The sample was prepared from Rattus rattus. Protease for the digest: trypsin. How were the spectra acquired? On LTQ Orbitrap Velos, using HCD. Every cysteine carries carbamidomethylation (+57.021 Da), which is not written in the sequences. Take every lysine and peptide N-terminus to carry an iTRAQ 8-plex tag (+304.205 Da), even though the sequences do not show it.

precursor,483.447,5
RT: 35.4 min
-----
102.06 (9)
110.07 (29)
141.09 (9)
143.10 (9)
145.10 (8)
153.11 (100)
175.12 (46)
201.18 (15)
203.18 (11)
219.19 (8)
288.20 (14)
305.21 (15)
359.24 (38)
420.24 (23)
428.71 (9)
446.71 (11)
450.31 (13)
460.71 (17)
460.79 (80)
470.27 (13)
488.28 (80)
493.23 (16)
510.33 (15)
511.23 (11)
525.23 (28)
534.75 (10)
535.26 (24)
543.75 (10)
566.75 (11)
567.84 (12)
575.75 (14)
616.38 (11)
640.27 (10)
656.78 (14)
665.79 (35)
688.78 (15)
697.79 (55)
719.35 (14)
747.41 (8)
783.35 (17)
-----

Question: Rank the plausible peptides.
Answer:
1. DDTM(ox)HETEDVKEAIR (confidence 99%)

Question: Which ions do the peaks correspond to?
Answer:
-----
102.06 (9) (Imm-E)
110.07 (29) (Imm-H)
141.09 (9) (unknown)
143.10 (9) (unknown)
145.10 (8) (unknown)
153.11 (100) (unknown)
175.12 (46) (y1)
201.18 (15) (unknown)
203.18 (11) (unknown)
219.19 (8) (unknown)
288.20 (14) (y2)
305.21 (15) (tag ion)
359.24 (38) (y3)
420.24 (23) (b1)
428.71 (9) (unknown)
446.71 (11) (unknown)
450.31 (13) (unknown)
460.71 (17) (b5++)
460.79 (80) (y5++)
470.27 (13) (y4-H2O)
488.28 (80) (y4)
493.23 (16) (unknown)
510.33 (15) (y6++)
511.23 (11) (unknown)
525.23 (28) (b6++)
534.75 (10) (unknown)
535.26 (24) (b2)
543.75 (10) (unknown)
566.75 (11) (b7-H2O++)
567.84 (12) (y7++)
575.75 (14) (b7++)
616.38 (11) (unknown)
640.27 (10) (b8++)
656.78 (14) (unknown)
665.79 (35) (unknown)
688.78 (15) (b9-H2O++)
697.79 (55) (b9++)
719.35 (14) (b4-CH4SO)
747.41 (8) (y10++)
783.35 (17) (b4)
-----